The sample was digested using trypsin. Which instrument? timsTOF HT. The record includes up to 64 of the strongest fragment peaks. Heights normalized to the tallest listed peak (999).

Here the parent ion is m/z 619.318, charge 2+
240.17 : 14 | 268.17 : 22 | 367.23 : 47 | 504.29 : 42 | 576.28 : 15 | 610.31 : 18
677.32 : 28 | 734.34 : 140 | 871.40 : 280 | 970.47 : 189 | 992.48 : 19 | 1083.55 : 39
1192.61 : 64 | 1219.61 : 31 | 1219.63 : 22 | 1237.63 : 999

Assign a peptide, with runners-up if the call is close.
[Carbamidomethyl]-PLVHGTSNEAR
Match confidence: 85%
Other contenders: none of these (confidence 15%)

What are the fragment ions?
240.17 a2 | 268.17 b2 | 367.23 b3 | 504.29 b4 | 576.28 y5 | 610.31 prec-H2O 2+ | 677.32 y6 | 734.34 y7 | 871.40 y8 | 970.47 y9 | 992.48 b9 | 1083.55 y10 | 1237.63 prec